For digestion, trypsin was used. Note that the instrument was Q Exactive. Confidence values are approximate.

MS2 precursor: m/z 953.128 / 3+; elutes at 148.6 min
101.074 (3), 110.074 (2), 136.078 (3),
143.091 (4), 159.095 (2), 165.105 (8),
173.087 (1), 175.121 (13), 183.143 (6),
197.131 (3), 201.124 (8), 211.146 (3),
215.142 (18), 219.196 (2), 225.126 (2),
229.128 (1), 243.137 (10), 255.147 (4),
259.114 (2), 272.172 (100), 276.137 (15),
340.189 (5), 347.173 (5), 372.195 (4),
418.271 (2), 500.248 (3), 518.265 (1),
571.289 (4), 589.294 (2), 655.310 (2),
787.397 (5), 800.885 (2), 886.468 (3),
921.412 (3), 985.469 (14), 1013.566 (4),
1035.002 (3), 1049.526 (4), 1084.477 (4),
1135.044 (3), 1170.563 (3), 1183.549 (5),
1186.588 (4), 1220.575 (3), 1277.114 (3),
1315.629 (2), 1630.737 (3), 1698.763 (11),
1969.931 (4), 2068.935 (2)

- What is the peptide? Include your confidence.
  EIFQAAEVPIEWEEHYVGTEIDPR, 99%

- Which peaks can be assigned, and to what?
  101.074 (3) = none, 110.074 (2) = imm. H, 136.078 (3) = imm. Y,
143.091 (4) = none, 159.095 (2) = none, 165.105 (8) = none,
173.087 (1) = none, 175.121 (13) = y(1), 183.143 (6) = none,
197.131 (3) = none, 201.124 (8) = none, 211.146 (3) = int(PI),
215.142 (18) = a(2), 219.196 (2) = none, 225.126 (2) = b(2)-18,
229.128 (1) = none, 243.137 (10) = b(2), 255.147 (4) = y(2)-17,
259.114 (2) = none, 272.172 (100) = y(2), 276.137 (15) = int(FQ),
340.189 (5) = int(PIE), 347.173 (5) = int(FQA), 372.195 (4) = b(3)-18,
418.271 (2) = none, 500.248 (3) = b(4)-18, 518.265 (1) = b(4),
571.289 (4) = b(5)-18, 589.294 (2) = b(5), 655.310 (2) = int(PIEWE),
787.397 (5) = y(7), 800.885 (2) = none, 886.468 (3) = y(8),
921.412 (3) = none, 985.469 (14) = y(16)^2, 1013.566 (4) = none,
1035.002 (3) = y(17)^2, 1049.526 (4) = y(9), 1084.477 (4) = none,
1135.044 (3) = y(19)^2, 1170.563 (3) = y(20)^2, 1183.549 (5) = none,
1186.588 (4) = y(10), 1220.575 (3) = none, 1277.114 (3) = none,
1315.629 (2) = y(11), 1630.737 (3) = y(13), 1698.763 (11) = none,
1969.931 (4) = y(16), 2068.935 (2) = none

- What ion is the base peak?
  The ion y(2) accounts for m/z 272.172: the last 2 residues (PR), charge 1+.

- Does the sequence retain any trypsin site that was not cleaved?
  There are none.